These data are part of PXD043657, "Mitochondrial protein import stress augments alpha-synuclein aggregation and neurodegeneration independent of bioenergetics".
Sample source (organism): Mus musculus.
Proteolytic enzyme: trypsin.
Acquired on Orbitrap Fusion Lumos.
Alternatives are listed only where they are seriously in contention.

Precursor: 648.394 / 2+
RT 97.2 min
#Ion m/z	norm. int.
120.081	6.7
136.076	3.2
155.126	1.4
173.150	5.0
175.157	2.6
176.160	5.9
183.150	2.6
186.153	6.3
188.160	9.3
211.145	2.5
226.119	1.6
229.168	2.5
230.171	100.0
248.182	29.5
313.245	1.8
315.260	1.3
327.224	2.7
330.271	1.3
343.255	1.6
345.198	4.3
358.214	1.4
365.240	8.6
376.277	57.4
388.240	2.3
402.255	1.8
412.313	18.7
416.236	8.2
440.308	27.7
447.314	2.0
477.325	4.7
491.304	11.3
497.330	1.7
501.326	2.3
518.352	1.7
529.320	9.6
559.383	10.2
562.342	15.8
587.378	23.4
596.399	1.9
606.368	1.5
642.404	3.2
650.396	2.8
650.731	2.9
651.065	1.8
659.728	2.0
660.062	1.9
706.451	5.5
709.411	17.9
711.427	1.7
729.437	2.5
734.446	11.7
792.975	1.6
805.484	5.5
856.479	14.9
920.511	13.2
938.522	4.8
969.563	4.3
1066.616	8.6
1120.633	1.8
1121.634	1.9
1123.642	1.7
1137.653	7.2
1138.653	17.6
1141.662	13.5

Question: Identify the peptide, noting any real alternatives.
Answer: [+229.1629]-PLFFADK[+229.1629] - 99%

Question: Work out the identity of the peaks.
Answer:
376.277 → y1
491.304 → y2
562.342 → y3
709.411 → y4
856.479 → y5
969.563 → y6
327.224 → b1
440.308 → b2
587.378 → b3
734.446 → b4
805.484 → b5
920.511 → b6
412.313 → a2
559.383 → a3
706.451 → a4
120.081 → imm F
230.171 → tag ion